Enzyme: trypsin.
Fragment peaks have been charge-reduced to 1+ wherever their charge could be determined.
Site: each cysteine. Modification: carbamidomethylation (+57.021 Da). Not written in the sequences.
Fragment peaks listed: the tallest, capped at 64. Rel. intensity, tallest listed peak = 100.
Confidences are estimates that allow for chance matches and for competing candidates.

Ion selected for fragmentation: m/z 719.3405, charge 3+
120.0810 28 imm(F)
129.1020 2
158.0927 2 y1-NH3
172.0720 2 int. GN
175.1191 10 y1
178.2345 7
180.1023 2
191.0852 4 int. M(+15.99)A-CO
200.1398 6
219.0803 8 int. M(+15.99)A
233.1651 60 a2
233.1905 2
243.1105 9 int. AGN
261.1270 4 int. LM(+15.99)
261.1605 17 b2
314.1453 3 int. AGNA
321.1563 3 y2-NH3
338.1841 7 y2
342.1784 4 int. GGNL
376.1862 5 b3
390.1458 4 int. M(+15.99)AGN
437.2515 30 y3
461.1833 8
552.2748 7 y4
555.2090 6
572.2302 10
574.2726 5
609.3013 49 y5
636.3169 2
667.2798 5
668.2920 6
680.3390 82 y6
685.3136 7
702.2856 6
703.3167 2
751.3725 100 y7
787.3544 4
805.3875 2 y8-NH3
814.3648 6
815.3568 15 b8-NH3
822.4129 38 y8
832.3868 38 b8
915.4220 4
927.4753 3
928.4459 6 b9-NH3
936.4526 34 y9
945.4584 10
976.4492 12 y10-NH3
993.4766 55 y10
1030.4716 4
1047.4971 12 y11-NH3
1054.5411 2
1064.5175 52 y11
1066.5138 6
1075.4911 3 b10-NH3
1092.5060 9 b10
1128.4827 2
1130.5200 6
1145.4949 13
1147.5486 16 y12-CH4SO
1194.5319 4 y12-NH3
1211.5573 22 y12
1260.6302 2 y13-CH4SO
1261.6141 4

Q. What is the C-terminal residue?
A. Arginine, written R.

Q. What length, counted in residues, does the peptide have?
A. Peptide length = 21 residues.

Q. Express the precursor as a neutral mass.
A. (m/z − 1.00728) × 3 = 2155.000 Da.

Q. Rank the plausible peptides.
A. FIDDGGNLLM(+15.99)AGNAAAGDVYR - 0.99

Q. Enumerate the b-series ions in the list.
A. b2, b3, b8 and b10.